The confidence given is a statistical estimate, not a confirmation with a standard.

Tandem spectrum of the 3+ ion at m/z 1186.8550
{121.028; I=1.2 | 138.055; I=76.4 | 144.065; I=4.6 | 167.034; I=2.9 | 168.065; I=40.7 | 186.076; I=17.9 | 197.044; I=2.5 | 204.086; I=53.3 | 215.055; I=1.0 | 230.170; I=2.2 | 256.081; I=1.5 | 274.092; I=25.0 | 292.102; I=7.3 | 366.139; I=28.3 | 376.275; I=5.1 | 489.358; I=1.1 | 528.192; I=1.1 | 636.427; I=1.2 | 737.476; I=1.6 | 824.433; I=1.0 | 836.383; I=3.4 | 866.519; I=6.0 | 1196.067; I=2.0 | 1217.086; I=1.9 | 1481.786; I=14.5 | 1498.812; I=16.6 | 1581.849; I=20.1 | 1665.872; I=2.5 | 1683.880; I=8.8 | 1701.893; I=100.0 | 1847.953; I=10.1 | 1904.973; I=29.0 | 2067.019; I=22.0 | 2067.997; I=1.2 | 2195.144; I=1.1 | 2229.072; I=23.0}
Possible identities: {"[TMT6plex]-N[Glycan:HexNAc4Hex5Fuc1NeuAc1]SSDETFLK[TMT6plex]": 0.90}
Formula: C139[13C]8H238N18[15N]2O79
Calculated monoisotopic mass: 3557.5430 Da
Matched intensity: 88%
Bond coverage: 5 of 8
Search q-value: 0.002
Protein: Transmembrane glycoprotein NMB (GPNMB, Q14956)
Protein's organism: Homo sapiens
Measured neutral mass: 3557.543 Da
Order not fixed by the main ion series: N1-D4
Ions assigned:
{121.028; I=1.2 ? | 138.055; I=76.4 HexNAc fragment | 144.065; I=4.6 HexNAc fragment | 167.034; I=2.9 ? | 168.065; I=40.7 HexNAc-2H2O | 186.076; I=17.9 HexNAc-H2O | 197.044; I=2.5 ? | 204.086; I=53.3 HexNAc | 215.055; I=1.0 ? | 230.170; I=2.2 cleaved tag | 256.081; I=1.5 ? | 274.092; I=25.0 NeuAc-H2O | 292.102; I=7.3 NeuAc | 366.139; I=28.3 HexHexNAc | 376.275; I=5.1 y1 | 489.358; I=1.1 y2 | 528.192; I=1.1 Hex2HexNAc | 636.427; I=1.2 y3 | 737.476; I=1.6 y4 | 824.433; I=1.0 ? | 836.383; I=3.4 ? | 866.519; I=6.0 y5 | 1196.067; I=2.0 Y5(2+) | 1217.086; I=1.9 ? | 1481.786; I=14.5 ? | 1498.812; I=16.6 Y0 | 1581.849; I=20.1 ? | 1665.872; I=2.5 ? | 1683.880; I=8.8 ? | 1701.893; I=100.0 Y1 | 1847.953; I=10.1 Y1+Fuc | 1904.973; I=29.0 Y2 | 2067.019; I=22.0 Y3 | 2067.997; I=1.2 ? | 2195.144; I=1.1 ? | 2229.072; I=23.0 Y4}

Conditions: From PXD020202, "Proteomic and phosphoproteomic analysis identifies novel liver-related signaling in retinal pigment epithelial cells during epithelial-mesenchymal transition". The sample is from Homo sapiens. Experimental condition: strain: hiPSC-derived retinal pigment epithelium (from IMR-90 fibroblast iPSCs); material: cells. Digested with trypsin. MS instrument: Q Exactive. Fragments with a clear isotope pattern were recalculated as singly charged ions.